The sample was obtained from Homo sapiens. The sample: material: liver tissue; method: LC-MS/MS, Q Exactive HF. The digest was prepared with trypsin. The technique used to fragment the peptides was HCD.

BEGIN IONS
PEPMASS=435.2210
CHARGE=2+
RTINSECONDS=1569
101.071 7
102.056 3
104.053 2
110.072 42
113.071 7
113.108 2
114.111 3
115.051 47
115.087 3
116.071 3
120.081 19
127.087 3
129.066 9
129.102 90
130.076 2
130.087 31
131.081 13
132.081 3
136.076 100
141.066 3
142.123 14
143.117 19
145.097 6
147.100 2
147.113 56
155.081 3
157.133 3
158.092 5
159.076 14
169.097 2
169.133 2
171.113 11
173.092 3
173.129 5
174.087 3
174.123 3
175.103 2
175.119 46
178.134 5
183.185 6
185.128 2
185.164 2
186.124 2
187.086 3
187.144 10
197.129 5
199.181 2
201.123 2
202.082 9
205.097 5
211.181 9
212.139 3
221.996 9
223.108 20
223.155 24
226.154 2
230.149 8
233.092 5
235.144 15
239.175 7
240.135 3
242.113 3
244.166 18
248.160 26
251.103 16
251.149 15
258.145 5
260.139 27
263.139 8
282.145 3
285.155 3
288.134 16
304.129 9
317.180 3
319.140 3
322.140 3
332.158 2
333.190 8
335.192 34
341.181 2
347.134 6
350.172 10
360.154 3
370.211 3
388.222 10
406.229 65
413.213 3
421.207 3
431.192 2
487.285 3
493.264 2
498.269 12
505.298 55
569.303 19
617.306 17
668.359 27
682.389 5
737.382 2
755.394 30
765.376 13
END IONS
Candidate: (+43.01)-ASYVASTK
Chance of being right: 0.99
Other possibilities: n/a
PTMs: carbamylation on the N-terminus; Calculated monoisotopic mass: 868.4290 Da; Mass error: -1.8 ppm; Explained intensity: 60%; Measured neutral mass: 868.427 Da; Order not shown by the fragments: none
Peak assignments: b1 115.051 | y1-H2O 129.102 | y1-NH3 130.087 | int. AS-CO 131.081 | immonium Y 136.076 | int. AS-H2O 141.066 | int. VA-CO 143.117 | y1 147.113 | int. AS 159.076 | int. VA 171.113 | a2 174.087 | b2 202.082 | int. SY-CO 223.108 | y2-H2O 230.149 | int. SY-H2O 233.092 | int. YV-CO 235.144 | int. VAS-H2O 240.135 | y2 248.160 | int. SY 251.103 | int. VAS 258.145 | int. YV 263.139 | y3-H2O 317.180 | int. SYV-H2O 332.158 | y3 335.192 | b3-H2O 347.134 | int. SYV 350.172 | y4-H2O 388.222 | y4 406.229 | int. SYVA 421.207 | y5-H2O 487.285 | y5 505.298 | y6 668.359 | y7-H2O 737.382 | y7 755.394